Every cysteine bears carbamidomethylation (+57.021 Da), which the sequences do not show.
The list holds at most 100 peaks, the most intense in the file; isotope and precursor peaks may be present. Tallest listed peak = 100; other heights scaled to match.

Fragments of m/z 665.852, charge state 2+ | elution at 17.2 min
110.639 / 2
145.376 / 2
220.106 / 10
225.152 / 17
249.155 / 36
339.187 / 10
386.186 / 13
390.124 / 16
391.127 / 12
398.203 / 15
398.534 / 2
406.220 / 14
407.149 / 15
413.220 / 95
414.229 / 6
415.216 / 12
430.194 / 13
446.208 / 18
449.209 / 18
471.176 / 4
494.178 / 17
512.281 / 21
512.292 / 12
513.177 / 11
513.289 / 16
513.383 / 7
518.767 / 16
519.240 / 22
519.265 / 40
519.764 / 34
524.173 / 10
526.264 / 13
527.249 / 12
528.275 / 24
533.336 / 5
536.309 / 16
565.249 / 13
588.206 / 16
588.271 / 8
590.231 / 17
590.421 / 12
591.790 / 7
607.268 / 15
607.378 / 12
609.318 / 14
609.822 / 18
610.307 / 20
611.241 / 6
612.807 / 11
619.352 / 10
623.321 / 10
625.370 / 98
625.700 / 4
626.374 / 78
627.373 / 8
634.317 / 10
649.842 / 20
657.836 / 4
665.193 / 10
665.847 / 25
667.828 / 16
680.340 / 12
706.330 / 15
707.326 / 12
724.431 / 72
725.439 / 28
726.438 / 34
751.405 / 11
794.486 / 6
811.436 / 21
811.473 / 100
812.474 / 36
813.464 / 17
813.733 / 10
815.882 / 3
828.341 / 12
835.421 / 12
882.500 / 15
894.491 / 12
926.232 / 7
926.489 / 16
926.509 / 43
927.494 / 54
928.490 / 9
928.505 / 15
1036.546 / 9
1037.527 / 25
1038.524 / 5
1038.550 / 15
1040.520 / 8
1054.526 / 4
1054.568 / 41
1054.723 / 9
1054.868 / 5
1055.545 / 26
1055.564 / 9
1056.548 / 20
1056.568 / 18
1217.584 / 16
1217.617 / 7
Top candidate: LYQDSVLVHTR
Confidence in the match: almost certain
Could also be: nothing close
Mods: none | Chemical formula: C59H95N17O18 | Bond coverage: 9 of 10 | Observed mass: 1329.689 Da | Residues the ladder does not order: T10-R11
Peaks accounted for:
249.155 a2
413.220 y3
415.216 internal DSVL
512.292 y4
518.767 y9-H2O^2+
519.265 b9-H2O^2+
519.764 b9-H2O^2+ iso1
528.275 b9^2+
590.231 b5-NH3
607.268 b5
607.378 y5-H2O
609.318 y10^2+
609.822 y10^2+ iso1
625.370 y5
626.374 y5 iso1
627.373 y5 iso2
706.330 b6
724.431 y6
725.439 y6 iso1
811.473 y7
812.474 y7 iso1
926.509 y8
1036.546 y9-H2O
1037.527 b9-H2O
1038.524 b9-H2O iso1
1054.568 y9
1055.545 b9
1056.548 b9 iso1
1217.617 y10

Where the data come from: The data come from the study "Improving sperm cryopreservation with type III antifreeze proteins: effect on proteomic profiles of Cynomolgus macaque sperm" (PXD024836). Sample conditions: organism: Macaca fascicularis; material: sperm. Cleaved with trypsin. Instrument | timsTOF Pro.